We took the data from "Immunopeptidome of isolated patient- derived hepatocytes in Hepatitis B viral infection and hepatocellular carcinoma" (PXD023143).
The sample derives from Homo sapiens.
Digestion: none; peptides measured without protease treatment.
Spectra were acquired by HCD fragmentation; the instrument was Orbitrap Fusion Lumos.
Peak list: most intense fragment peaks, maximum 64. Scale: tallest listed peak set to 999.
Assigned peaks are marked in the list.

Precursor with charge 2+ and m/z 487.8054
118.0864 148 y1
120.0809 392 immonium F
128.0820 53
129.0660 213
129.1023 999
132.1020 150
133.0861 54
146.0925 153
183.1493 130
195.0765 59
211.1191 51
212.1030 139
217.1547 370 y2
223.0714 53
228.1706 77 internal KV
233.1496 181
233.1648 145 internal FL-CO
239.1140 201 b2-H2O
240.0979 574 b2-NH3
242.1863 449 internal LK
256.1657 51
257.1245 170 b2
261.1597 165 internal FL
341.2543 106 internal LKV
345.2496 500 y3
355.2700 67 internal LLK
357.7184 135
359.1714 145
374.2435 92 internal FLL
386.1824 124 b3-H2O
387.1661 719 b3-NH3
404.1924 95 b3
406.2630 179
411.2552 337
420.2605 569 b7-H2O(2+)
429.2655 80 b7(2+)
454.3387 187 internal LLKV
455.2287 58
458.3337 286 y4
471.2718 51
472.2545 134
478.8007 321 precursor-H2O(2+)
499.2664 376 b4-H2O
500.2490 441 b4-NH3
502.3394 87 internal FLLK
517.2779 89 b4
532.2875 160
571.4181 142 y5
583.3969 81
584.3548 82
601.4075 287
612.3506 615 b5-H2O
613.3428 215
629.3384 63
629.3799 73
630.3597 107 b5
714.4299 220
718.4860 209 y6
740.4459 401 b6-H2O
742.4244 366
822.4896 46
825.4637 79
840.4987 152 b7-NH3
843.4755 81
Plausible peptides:
* QQFLLKVV [99%]
Modifications: none
Formula: C47H79N11O11
Monoisotopic mass: 973.5961 Da
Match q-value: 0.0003
Protein's organism: Homo sapiens
Neutral mass: 973.596 Da